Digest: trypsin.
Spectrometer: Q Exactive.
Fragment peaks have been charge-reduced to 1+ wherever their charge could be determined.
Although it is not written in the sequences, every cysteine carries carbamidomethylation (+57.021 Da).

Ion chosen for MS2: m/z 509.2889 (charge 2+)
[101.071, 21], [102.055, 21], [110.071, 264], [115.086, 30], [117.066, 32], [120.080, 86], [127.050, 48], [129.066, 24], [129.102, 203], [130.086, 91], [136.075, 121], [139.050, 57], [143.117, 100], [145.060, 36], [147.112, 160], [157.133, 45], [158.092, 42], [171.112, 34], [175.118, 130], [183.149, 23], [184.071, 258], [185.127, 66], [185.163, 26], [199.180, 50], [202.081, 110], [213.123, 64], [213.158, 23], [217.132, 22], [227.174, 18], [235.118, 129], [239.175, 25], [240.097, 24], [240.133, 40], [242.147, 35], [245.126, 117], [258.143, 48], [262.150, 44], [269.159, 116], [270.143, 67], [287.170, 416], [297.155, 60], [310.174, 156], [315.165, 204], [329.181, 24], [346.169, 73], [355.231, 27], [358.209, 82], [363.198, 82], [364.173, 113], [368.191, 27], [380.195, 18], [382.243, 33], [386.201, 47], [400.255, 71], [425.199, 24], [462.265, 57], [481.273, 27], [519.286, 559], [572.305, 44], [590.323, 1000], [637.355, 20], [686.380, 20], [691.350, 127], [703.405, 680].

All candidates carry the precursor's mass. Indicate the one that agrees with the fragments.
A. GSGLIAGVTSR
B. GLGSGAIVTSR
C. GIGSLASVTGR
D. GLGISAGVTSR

Option A: GSGLIAGVTSR.

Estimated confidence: very strong
Fragment ions: 590.32 [y(6)]; 703.41 [y(7)]; 519.29 [y(5)]; 287.17 [a(4)]; 184.07 [b(3)-H2O]; 315.17 [b(4)]; 175.12 [y(1)]; 245.13 [y(2)-NH3]; 202.08 [b(3)]; 143.12 [int GL-CO]; 363.20 [y(3)]; 346.17 [y(3)-NH3]; 185.13 [int IA]; 297.16 [b(4)-H2O]; 462.27 [y(4)]; 199.18 [int LI-CO]; 258.14 [int SGL]; 127.05 [b(2)-H2O]; 157.13 [int IA-CO]; 262.15 [y(2)]; 158.09 [y(1)-NH3]; 240.13 [int SGL-H2O]; 145.06 [b(2)]; 242.15 [int IAG]; 171.11 [int GL]; 117.07 [a(2)]; 481.27 [b(6)-H2O]; 355.23 [int GLIA]; 329.18 [int AGVT]; 129.07 [int AG]; 101.07 [int AG-CO]; 686.38 [y(7)-NH3]; 227.17 [int LI]